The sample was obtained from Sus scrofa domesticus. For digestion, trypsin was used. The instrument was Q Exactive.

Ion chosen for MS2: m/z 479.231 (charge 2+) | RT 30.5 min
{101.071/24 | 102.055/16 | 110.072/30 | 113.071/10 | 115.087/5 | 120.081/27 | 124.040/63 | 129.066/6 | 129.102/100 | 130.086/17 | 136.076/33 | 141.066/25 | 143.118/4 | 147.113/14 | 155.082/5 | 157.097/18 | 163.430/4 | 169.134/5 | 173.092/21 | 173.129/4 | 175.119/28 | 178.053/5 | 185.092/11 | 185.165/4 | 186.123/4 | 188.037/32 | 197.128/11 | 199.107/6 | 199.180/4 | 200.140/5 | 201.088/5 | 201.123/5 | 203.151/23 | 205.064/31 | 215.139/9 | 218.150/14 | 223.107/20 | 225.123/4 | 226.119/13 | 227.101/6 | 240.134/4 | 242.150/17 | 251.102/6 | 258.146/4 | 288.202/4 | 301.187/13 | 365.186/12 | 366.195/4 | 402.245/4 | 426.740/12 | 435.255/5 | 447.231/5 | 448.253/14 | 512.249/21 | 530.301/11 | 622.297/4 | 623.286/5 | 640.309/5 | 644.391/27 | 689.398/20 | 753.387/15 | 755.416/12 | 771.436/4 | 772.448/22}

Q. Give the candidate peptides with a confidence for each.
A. GM[Oxidation]LQFM[Oxidation]AK, 99%

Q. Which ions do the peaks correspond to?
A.
mz,ion
101.071,imm Q
120.081,imm F
129.102,y1-18
130.086,y1-17
141.066,b2-64
147.113,y1
200.140,y2-18
201.123,y2-17
205.064,b2
218.150,y2
301.187,y3-64
365.186,y3
447.231,precursor-64^2
448.253,y4-64
512.249,y4
623.286,y5-17
640.309,y5
689.398,y6-64
753.387,y6